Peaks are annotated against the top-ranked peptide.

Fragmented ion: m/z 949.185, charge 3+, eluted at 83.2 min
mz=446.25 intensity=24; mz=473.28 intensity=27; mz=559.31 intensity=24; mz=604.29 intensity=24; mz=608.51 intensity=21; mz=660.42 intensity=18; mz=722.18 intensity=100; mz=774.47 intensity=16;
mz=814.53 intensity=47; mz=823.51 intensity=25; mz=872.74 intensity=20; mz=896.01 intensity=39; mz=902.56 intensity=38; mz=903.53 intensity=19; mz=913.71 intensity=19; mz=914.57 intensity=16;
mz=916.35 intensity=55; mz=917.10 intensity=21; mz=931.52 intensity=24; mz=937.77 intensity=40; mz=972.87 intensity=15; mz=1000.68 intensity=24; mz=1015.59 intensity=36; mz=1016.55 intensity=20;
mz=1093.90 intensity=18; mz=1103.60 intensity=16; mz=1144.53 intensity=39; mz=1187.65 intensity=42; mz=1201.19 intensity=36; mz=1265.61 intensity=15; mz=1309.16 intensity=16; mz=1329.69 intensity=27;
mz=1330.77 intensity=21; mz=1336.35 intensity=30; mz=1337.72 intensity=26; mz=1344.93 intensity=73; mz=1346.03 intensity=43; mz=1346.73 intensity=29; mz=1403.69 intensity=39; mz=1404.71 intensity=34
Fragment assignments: 473.28 [y2], 814.53 [y6], 913.71 [y7], 1000.68 [y8], 608.51 [y10^2], 1329.69 [y11], 722.18 [y12^2], 872.74 [y15^2], 916.35 [y16^2], 972.87 [y17^2], 1093.90 [y19^2], 1144.53 [y20^2], 1265.61 [y22^2], 446.25 [b2], 559.31 [b3], 660.42 [b4], 774.47 [b5], 902.56 [b6], 1015.59 [b7], 1403.69 [b11], 903.53 [b6 13C], 1330.77 [y11 13C], 1404.71 [b11 13C]
Putative peptide: (tmt)-SEITNQLSVSDINSQSVGGARPK(tmt)
Certainty: 99%
Not ruled out: nothing close
Modified residues: a TMT 6/10/11-plex tag on the N-terminus and a TMT 6/10/11-plex tag on K23; Formula: C114[13C]8H207N33[15N]2O42; Source protein: Zinc finger FYVE domain-containing protein 16 (ZFYVE16, Q7Z3T8); Position in protein: 628-650; Taxon: Homo sapiens; Observed mass: 2844.533 Da; Order not fixed by the main ion series: V9-D11, S14-Q15, G18-R21, P22-K23

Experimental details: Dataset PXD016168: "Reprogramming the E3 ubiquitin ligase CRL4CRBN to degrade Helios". This one is from Homo sapiens. Recorded for this sample: run type: fraction series; strain: Jurkat; material: cells; health: T-cell acute lymphoblastic leukemia cell line; time: 4 hours; tmt channels: vehicle (DMSO) x3, ALV1 1 µM, ALV2 1 µM; fraction: 3. The peptides result from digestion with trypsin. Fragmentation by CID; spectra measured on Orbitrap Fusion Lumos. Fragment m/z values are accurate only to about 0.5.